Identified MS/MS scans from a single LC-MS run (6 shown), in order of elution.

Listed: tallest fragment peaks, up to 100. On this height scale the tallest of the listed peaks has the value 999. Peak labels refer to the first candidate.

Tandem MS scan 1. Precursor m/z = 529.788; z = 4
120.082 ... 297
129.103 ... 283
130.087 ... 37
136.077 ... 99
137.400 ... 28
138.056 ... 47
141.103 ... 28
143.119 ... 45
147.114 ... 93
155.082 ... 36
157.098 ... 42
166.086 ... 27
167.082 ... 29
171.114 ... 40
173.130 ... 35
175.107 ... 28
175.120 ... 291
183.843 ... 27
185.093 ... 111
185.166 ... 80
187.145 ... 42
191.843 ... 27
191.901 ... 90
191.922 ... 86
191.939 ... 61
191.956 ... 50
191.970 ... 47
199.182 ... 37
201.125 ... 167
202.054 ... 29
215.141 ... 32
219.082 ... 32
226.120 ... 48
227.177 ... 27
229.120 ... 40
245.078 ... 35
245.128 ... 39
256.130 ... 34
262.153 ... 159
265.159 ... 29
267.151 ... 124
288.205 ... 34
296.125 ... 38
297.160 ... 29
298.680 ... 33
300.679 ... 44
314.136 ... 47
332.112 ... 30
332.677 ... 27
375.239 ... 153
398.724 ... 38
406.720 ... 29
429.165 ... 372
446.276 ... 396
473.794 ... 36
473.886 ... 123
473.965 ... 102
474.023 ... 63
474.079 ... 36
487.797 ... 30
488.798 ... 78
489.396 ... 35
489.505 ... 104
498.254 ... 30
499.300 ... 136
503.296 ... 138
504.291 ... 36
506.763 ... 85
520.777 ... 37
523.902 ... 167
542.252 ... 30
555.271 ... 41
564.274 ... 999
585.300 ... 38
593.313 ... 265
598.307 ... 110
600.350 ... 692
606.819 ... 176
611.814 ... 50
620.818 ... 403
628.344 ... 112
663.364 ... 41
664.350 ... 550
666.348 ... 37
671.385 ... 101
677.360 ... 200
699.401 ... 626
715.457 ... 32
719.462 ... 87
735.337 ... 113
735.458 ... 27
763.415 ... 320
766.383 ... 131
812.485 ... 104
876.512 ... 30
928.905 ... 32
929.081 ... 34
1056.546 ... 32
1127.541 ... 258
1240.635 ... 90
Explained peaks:
* 175.120 = y1
* 262.153 = y2
* 375.239 = y3
* 446.276 = y4
* 593.313 = y5
* 297.160 = y5++
* 664.350 = y6
* 332.677 = y6++
* 763.415 = y7
* 876.512 = y8
* 499.300 = b4
* 628.344 = b5
* 398.724 = b7++
* 506.763 = b9++
* 1127.541 = b10
* 564.274 = b10++
* 1240.635 = b11
* 620.818 = b11++
* 677.360 = b12++
* 245.128 = y2-NH3
* 265.159 = y5-CH4SO++
* 300.679 = y6-CH4SO++
* 555.271 = b10-H2O++
* 611.814 = b11-H2O++
* 600.350 = a5
* 143.119 = internal VA-CO
* 157.098 = internal PS-CO
* 167.082 = internal PS-H2O
* 171.114 = internal VA
* 173.130 = internal LS-CO
* 185.093 = internal PS
* 199.182 = internal LL-CO
* 201.125 = internal LS
* 219.082 = internal AM(+15.99)
* 227.177 = internal LL
* 229.120 = internal DL
* 245.078 = internal DE
* 256.130 = internal APS
* 296.125 = internal PSE-H2O
* 314.136 = internal PSE
* 332.112 = internal SED
* 429.165 = internal PSED
* 542.252 = internal PSEDL
Best match: RKVDEAPSEDLLVAM(+15.99)ALSR (prob. 0.99)

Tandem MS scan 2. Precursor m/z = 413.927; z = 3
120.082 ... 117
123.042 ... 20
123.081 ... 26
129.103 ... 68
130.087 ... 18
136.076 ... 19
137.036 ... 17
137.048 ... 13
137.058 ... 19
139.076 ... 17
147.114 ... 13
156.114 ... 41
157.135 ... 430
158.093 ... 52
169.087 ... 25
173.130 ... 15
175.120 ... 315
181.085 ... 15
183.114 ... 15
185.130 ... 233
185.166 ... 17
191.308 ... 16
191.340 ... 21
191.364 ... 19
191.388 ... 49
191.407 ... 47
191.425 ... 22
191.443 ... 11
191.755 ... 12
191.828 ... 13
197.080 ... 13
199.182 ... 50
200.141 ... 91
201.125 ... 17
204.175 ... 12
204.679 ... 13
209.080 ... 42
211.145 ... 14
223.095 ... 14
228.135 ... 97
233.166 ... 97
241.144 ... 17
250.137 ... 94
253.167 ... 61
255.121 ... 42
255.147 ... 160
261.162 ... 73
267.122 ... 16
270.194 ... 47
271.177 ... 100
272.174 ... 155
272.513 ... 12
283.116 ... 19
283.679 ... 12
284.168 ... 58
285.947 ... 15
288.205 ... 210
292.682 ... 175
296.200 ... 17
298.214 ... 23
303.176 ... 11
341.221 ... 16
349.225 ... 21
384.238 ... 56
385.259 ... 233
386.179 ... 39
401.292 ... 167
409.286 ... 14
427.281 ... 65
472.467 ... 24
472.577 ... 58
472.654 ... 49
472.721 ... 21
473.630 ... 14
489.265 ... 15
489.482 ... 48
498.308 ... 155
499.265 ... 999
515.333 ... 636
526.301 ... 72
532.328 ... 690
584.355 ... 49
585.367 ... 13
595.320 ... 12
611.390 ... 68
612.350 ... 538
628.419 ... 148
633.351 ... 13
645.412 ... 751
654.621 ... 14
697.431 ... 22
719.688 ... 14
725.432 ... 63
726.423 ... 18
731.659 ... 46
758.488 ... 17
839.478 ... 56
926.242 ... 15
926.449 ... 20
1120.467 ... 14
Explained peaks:
* 175.120 = y1
* 288.205 = y2
* 401.292 = y3
* 515.333 = y4
* 628.419 = y5
* 270.194 = b2
* 384.238 = b3
* 499.265 = b4
* 250.137 = b4++
* 612.350 = b5
* 725.432 = b6
* 839.478 = b7
* 158.093 = y1-NH3
* 271.177 = y2-NH3
* 498.308 = y4-NH3
* 611.390 = y5-NH3
* 253.167 = b2-NH3
* 595.320 = b5-NH3
* 584.355 = a5
* 200.141 = internal LN-CO
* 228.135 = internal LN
* 341.221 = internal LLN
* 386.179 = internal RND
Best match: LRNDLLNIIR (prob. 0.99)

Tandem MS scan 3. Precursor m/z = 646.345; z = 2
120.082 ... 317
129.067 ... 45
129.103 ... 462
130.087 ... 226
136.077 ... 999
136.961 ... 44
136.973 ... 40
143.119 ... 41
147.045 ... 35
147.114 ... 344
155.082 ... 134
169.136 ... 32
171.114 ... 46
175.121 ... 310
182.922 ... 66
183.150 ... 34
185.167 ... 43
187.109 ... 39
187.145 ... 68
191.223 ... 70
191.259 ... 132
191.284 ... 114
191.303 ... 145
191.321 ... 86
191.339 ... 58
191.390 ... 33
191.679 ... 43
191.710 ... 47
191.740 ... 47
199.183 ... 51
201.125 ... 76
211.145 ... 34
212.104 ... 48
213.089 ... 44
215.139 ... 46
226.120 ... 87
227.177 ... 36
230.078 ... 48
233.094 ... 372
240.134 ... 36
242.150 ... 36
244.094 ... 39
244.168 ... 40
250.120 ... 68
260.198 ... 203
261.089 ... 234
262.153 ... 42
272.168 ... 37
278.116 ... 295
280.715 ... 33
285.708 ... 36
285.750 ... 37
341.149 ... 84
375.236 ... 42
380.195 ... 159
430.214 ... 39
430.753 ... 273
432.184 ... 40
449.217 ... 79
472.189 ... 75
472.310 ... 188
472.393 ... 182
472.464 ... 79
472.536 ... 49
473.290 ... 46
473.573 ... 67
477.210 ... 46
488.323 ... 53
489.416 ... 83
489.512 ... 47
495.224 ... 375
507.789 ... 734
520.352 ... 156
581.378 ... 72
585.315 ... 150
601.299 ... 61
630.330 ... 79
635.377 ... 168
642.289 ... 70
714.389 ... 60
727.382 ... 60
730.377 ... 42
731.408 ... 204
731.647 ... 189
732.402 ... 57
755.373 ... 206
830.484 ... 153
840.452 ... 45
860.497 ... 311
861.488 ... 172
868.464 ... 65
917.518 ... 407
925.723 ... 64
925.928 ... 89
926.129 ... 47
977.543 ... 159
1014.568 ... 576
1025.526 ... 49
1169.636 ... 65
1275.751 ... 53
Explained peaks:
* 147.114 = y1
* 260.198 = y2
* 520.352 = y4
* 635.377 = y5
* 860.497 = y7
* 430.753 = y7++
* 917.518 = y8
* 1014.568 = y9
* 507.789 = y9++
* 278.116 = b2
* 432.184 = b4
* 129.103 = y1-H2O
* 130.087 = y1-NH3
* 261.089 = b2-NH3
* 250.120 = a2
* 155.082 = internal PG
* 199.183 = internal LL-CO
* 212.104 = internal NP
* 226.120 = internal PQ
* 227.177 = internal LL
* 244.094 = internal QD
* 341.149 = internal PQD
* 380.195 = internal PGPQ
* 495.224 = internal PGPQD
* 601.299 = internal PQDFL
* 642.289 = internal PGPQDF
* 714.389 = internal PQDFLL
* 120.082 = Imm-F
* 136.077 = Imm-Y
Best match: YNPGPQDFLLK (prob. 0.99)

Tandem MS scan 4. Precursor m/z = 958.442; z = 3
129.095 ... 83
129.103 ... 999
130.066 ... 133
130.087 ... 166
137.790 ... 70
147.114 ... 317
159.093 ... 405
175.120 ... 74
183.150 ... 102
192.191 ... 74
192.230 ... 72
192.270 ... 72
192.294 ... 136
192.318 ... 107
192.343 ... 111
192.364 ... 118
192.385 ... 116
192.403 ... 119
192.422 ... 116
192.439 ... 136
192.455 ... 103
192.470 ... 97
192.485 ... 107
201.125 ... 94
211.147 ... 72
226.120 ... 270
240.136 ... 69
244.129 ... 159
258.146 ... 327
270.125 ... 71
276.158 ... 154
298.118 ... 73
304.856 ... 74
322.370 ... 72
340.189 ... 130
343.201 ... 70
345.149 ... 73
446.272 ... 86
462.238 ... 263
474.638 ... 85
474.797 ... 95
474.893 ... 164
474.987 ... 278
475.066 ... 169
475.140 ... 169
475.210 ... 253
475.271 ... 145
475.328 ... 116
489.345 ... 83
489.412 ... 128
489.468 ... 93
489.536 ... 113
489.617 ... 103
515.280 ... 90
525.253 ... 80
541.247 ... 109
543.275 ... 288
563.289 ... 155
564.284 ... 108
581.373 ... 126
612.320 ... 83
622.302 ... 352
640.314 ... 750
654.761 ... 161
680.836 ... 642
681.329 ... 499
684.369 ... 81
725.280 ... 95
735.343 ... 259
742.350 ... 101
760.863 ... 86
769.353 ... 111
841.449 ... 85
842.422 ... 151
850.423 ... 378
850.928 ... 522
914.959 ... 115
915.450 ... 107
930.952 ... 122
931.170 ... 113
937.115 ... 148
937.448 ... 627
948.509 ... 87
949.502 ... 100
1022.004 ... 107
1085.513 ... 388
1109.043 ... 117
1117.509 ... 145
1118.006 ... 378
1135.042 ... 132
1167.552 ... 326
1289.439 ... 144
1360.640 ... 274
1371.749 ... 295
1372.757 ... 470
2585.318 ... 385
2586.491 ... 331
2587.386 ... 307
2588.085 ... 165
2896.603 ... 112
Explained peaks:
* 147.114 = y1
* 276.158 = y2
* 462.238 = y3
* 563.289 = y4
* 1360.640 = y12
* 680.836 = y12++
* 850.423 = y15++
* 914.959 = y16++
* 1117.509 = y19++
* 298.118 = b2
* 541.247 = b4
* 640.314 = b5
* 769.353 = b6
* 129.103 = y1-H2O
* 130.087 = y1-NH3
* 258.146 = y2-H2O
* 130.066 = y2-NH3++
* 1085.513 = y19-CH4SO++
* 622.302 = b5-H2O
* 270.125 = a2
* 612.320 = a5
* 937.115 = parent-CH4SO+++
* 226.120 = internal AAT-H2O
* 244.129 = internal AAT
* 340.189 = internal EPL
* 343.201 = internal DKV
* 159.093 = Imm-W
* 850.928 = y15++ isotope
* 1118.006 = y19++ isotope
Best match: (-17.03)-QWDKVEEM(+15.99)EPLEPGRDEAATTWEK (prob. 0.90)

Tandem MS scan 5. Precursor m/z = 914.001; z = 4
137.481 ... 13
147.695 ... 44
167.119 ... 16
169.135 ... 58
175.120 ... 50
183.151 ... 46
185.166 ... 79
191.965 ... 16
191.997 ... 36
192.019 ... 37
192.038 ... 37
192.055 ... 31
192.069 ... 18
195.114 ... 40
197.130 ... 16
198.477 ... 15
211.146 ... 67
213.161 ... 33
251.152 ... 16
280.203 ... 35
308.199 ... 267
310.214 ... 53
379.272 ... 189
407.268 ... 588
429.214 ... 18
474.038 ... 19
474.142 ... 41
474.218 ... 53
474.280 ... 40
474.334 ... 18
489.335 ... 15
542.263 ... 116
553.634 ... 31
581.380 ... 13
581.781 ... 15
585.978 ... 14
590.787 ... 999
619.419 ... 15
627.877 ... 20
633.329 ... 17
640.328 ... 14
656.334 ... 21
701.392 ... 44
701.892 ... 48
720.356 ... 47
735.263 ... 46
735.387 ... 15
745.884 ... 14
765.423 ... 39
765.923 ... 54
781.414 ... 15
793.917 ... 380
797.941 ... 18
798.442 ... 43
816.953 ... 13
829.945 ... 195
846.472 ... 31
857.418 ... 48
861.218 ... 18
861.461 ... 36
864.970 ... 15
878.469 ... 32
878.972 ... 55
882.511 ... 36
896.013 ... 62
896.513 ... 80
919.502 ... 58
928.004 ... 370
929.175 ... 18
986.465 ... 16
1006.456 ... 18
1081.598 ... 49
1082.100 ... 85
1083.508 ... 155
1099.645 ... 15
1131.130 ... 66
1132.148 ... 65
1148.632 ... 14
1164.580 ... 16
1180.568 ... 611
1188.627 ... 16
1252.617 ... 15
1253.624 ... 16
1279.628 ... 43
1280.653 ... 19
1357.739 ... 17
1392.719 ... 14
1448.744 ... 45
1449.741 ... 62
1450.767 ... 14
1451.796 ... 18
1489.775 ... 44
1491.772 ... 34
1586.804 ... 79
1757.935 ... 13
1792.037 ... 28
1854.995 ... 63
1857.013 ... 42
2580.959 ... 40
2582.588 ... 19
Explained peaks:
* 175.120 = y1
* 633.329 = y5
* 720.356 = y6
* 857.418 = y7
* 429.214 = y7++
* 986.465 = y8
* 1083.508 = y9
* 542.263 = y9++
* 1180.568 = y10
* 590.787 = y10++
* 1279.628 = y11
* 640.328 = y11++
* 1392.719 = y12
* 1489.775 = y13
* 793.917 = y14++
* 213.161 = b2
* 310.214 = b3
* 407.268 = b4
* 619.419 = b6
* 1131.130 = b21++
* 581.781 = y10-H2O++
* 185.166 = a2
* 379.272 = a4
* 167.119 = internal PP-CO
* 169.135 = internal VP-CO
* 183.151 = internal PL-CO
* 195.114 = internal PP
* 197.130 = internal VP
* 211.146 = internal PL
* 308.199 = internal PPL
Best match: LVPPLVPQRPAQGLM(+15.99)QEPVPPLVPPEHSELSER (prob. 0.90)

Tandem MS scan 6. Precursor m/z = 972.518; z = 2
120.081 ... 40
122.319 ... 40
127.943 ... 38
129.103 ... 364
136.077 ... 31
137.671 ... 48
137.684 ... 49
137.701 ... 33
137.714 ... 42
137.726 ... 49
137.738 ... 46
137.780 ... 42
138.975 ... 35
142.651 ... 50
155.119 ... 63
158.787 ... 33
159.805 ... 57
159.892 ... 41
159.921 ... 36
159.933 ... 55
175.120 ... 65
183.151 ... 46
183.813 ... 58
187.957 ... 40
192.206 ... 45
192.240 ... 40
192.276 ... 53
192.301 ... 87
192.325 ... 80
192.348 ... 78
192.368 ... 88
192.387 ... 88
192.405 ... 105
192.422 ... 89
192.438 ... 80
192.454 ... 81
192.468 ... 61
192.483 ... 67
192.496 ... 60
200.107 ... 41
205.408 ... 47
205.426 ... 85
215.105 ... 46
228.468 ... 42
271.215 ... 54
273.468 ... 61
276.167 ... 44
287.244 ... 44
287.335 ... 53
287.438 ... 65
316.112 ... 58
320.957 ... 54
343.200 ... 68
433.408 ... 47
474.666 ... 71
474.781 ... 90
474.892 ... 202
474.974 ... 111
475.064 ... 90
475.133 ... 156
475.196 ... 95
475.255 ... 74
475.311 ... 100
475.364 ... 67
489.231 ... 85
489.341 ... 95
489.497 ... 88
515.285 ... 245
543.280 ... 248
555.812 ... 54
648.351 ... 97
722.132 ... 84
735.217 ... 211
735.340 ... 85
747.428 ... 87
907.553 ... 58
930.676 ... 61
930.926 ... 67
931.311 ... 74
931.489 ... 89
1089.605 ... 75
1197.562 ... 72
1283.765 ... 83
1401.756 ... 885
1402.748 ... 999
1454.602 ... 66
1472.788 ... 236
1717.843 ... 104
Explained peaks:
* 175.120 = y1
* 648.351 = y6
* 747.428 = y7
* 1401.756 = y13
* 1472.788 = y14
* 343.200 = b3
* 543.280 = b5
* 515.285 = a5
* 1402.748 = y13 isotope
Best match: KVDEAPSEDLLVAMALSR (prob. 0.90)

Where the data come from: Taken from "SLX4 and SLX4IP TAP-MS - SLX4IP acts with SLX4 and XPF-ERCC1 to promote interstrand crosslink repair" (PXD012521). The biological source of the sample is Homo sapiens. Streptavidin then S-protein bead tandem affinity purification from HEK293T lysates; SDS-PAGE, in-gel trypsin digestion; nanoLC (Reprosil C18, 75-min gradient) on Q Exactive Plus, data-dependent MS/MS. Sample details: strain: HEK293T; material: cells; treatment: untreated; extract: tandem affinity purification (streptavidin and S-protein beads). Protein digestion was performed with trypsin. The fragmentation method was HCD.